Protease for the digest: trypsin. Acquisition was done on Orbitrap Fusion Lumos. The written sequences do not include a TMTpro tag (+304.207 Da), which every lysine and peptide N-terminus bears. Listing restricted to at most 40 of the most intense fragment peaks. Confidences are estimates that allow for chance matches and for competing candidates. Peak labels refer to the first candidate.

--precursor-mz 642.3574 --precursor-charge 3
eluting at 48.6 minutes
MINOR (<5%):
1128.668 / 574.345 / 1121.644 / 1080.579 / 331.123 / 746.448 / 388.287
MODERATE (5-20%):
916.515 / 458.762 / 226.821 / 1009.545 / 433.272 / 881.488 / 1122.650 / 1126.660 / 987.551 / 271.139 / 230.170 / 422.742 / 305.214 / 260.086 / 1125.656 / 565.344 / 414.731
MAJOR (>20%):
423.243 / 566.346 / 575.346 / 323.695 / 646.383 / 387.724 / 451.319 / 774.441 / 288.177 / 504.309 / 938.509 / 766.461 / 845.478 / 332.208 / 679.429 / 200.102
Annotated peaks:
* 451.319 = y1
* 566.346 = y2
* 679.429 = y3
* 766.461 = y4
* 881.488 = y5
* 938.509 = y6
* 1009.545 = y7
* 1080.579 = y8
* 433.272 = b1
* 504.309 = b2
* 575.346 = b3
* 646.383 = b4
* 774.441 = b5
* 845.478 = b6
* 916.515 = b7
* 987.551 = b8
* 746.448 = a5
* 200.102 = int. AQ
* 260.086 = int. GDS
* 271.139 = int. AAQ
* 331.123 = int. AGDS
* 305.214 = tag ion
Top hit: QAAAQAAAGDSLDK - very high, 99%
Modifications: only the fixed ones
Calculated mass: 1924.0511 Da
Backbone bonds with an ion: 13 of 13
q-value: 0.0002
Measured neutral mass: 1924.050 Da
Order not shown by the fragments: none